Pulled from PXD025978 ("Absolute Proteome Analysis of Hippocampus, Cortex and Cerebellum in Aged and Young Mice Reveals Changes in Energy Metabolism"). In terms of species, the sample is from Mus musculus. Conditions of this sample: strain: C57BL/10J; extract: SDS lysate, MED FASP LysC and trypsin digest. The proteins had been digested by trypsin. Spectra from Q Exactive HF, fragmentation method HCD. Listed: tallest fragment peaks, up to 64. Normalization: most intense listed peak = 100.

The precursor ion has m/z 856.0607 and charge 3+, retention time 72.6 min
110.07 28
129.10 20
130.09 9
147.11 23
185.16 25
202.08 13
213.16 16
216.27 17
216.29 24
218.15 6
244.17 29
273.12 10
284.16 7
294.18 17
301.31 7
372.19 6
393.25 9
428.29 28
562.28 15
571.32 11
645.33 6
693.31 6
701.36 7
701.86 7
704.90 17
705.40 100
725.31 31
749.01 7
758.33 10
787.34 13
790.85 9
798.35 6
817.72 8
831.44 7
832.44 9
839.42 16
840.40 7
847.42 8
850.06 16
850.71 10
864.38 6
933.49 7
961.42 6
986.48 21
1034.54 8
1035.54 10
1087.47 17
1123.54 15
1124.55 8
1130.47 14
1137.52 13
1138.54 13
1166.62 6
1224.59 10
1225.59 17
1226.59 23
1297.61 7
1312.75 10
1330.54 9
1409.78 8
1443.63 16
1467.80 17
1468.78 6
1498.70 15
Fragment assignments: 147.11 y1; 294.18 y2; 393.25 y3; 645.33 y5; 839.42 y7; 986.48 y8; 1123.54 y9; 562.28 y9++; 817.72 y20+++; 787.34 b6; 1130.47 b9; 1330.54 b11; 1443.63 b12; 790.85 b13++; 864.38 b14++; 961.42 b16++; 1087.47 b18++; 129.10 y1-H2O; 130.09 y1-NH3; 850.06 prec-H2O+++; 110.07 Imm-H
Top candidate: DRWNNTPMDEALHFGHHDVFK (0.99)
Modified residues: none; Elemental formula: C114H160N34O33S; Calculated monoisotopic mass: 2565.1608 Da; Error: -0.2 ppm; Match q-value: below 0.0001; Protein's organism: Mus musculus; Precursor neutral mass: 2565.160 Da; Order not fixed by the main ion series: R2-T6, P7-D9, E10-A11, G15-H16, H17-D18